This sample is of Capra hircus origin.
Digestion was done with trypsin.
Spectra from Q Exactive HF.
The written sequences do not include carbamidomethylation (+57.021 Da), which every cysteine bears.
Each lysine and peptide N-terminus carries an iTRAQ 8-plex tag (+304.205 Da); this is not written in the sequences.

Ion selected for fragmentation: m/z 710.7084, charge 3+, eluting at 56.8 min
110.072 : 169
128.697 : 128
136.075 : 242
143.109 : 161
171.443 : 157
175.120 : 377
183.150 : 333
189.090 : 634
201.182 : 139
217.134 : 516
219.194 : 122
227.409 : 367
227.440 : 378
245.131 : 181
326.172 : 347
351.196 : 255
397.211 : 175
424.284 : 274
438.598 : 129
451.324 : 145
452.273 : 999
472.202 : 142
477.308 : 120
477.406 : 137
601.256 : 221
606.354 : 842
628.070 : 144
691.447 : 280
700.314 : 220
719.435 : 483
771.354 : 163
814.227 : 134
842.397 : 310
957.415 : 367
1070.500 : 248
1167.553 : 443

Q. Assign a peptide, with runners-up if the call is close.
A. FPGIPFPLDAAVECHR
Assignment confidence: 0.99

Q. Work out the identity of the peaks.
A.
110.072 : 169 [Imm-H]
128.697 : 128 [unknown]
136.075 : 242 [unknown]
143.109 : 161 [unknown]
171.443 : 157 [unknown]
175.120 : 377 [y1]
183.150 : 333 [unknown]
189.090 : 634 [unknown]
201.182 : 139 [unknown]
217.134 : 516 [unknown]
219.194 : 122 [unknown]
227.409 : 367 [unknown]
227.440 : 378 [unknown]
245.131 : 181 [unknown]
326.172 : 347 [int(PLD)]
351.196 : 255 [unknown]
397.211 : 175 [unknown]
424.284 : 274 [a1]
438.598 : 129 [unknown]
451.324 : 145 [unknown]
452.273 : 999 [b1]
472.202 : 142 [y3]
477.308 : 120 [unknown]
477.406 : 137 [unknown]
601.256 : 221 [y4]
606.354 : 842 [b3]
628.070 : 144 [unknown]
691.447 : 280 [unknown]
700.314 : 220 [y5]
719.435 : 483 [b4]
771.354 : 163 [y6]
814.227 : 134 [unknown]
842.397 : 310 [y7]
957.415 : 367 [y8]
1070.500 : 248 [y9]
1167.553 : 443 [y10]

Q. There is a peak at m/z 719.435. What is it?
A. The signal at m/z 719.435 corresponds to b4, namely the first 4 residues (FPGI), charge 1+.